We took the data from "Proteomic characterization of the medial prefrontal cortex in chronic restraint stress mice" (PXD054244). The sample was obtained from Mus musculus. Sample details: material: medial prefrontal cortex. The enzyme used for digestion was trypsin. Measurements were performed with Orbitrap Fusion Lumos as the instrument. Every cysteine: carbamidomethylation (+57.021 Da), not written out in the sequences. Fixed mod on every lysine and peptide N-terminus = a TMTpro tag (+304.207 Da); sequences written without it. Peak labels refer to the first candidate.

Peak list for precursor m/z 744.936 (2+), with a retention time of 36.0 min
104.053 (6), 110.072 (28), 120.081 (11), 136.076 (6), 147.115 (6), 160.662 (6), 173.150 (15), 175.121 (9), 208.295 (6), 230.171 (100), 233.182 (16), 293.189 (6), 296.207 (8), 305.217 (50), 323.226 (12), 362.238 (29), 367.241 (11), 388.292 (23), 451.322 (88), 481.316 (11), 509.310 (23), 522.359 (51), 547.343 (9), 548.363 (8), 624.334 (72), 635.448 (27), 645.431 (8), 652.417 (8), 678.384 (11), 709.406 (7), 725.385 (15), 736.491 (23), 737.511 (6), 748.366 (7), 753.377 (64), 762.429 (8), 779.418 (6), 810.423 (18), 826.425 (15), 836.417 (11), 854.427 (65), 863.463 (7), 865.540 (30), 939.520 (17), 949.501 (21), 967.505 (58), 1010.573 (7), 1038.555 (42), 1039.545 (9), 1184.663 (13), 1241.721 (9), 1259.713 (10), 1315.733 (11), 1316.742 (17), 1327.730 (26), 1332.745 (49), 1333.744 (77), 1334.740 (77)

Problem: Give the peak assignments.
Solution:
| m/z | ion |
|---|---|
| 451.322 | y1 |
| 522.359 | y2 |
| 635.448 | y3 |
| 736.491 | y4 |
| 865.540 | y5 |
| 362.238 | b1 |
| 509.310 | b2 |
| 624.334 | b3 |
| 753.377 | b4 |
| 854.427 | b5 |
| 967.505 | b6 |
| 1038.555 | b7 |
| 836.417 | b5-H2O |
| 949.501 | b6-H2O |
| 481.316 | a2 |
| 725.385 | a4 |
| 826.425 | a5 |
| 939.520 | a6 |
| 120.081 | imm F |
| 305.217 | whole tag |

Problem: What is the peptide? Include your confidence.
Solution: GFDETLAK - 99%

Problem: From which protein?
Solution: Serine/threonine-protein kinase mTOR (Mtor, Q9JLN9), residues 244 to 251.

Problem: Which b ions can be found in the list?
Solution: b1, b2, b3, b4, b5, b6 and b7.